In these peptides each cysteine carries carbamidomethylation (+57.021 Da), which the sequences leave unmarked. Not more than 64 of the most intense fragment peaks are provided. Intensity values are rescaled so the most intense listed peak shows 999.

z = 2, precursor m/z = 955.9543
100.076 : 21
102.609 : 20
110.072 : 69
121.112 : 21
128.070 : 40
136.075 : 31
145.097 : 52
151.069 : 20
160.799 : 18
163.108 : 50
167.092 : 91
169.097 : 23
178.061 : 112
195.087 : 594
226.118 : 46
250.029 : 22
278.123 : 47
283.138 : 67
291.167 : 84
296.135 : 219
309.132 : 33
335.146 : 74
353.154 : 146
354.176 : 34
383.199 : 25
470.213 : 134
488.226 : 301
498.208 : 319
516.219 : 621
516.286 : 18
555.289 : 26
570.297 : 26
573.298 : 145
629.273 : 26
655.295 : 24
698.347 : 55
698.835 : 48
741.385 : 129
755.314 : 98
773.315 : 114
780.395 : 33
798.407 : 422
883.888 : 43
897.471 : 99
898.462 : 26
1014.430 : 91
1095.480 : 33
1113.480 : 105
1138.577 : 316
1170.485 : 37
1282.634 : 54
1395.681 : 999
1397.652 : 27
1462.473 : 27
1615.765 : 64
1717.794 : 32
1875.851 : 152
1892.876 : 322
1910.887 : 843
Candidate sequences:
  CNAIGEVKDYEPPFGSK | 20%
  VCGRDGQWSAM[Oxidation]RLSSGK | 10%
More than one peptide fits the precursor and some of the fragments.
Neutral mass: 1909.894 Da
Interpreted peaks, taking the likeliest candidate: [(291.167, "y3"), (1395.681, "y12"), (698.347, "y12++"), (516.219, "b5"), (498.208, "b5-H2O"), (488.226, "a5"), (1910.887, "precursor"), (136.075, "imm(Y)")]

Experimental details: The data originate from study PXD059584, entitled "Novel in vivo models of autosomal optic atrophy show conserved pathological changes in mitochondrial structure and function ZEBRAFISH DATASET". Sample organism: Danio rerio. Sample conditions: material: larval heads. Digestion protease: trypsin. The peptides were measured on Q Exactive. Fragment m/z values are singly charged equivalents where a charge could be assigned, and as recorded otherwise.